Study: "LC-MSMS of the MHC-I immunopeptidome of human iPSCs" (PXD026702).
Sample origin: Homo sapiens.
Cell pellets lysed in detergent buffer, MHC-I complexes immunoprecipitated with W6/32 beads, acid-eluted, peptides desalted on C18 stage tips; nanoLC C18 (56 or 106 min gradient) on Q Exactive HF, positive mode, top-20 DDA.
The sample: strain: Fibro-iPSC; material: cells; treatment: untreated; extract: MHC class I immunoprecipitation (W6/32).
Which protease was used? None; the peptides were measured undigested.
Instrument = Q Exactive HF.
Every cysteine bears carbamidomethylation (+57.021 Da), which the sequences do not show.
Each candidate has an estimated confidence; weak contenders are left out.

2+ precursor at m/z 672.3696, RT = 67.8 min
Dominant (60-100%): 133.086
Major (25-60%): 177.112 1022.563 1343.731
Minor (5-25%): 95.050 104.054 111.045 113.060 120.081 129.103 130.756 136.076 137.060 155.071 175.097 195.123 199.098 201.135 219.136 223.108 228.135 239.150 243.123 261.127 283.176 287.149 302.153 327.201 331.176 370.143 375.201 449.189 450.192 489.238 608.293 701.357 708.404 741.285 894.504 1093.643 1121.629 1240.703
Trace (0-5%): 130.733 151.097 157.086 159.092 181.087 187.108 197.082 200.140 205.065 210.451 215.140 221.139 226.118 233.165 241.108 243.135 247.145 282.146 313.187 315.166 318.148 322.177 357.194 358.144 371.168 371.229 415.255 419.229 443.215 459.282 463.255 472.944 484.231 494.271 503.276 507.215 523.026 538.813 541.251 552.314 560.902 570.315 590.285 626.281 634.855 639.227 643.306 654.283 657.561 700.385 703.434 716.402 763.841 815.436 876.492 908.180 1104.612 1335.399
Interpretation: PSKGPLQSVQVFG, 0.99
Theoretical neutral mass: 1342.7245 Da
Mass error: +0.1 ppm
Share of listed intensity explained: 21%
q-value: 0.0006
Protein match: Small ribosomal subunit protein uS9 (RPS16, P62249)
Location: 2-14
Protein's organism: Homo sapiens
Neutral mass: 1342.725 Da
Stretches of unproven order: P1-K3, G4-Q7, S8-V9
Peak assignments: 120.081 (imm. F), 223.108 (y2), 313.187 (b3), 322.177 (y3), 503.276 (b10-NH3 2+), 552.314 (b11-H2O 2+), 634.855 (b12 2+), 708.404 (b7), 876.492 (b9-H2O), 894.504 (b9), 1022.563 (b10), 1093.643 (a11), 1104.612 (b11-NH3), 1121.629 (b11), 1343.731 (parent)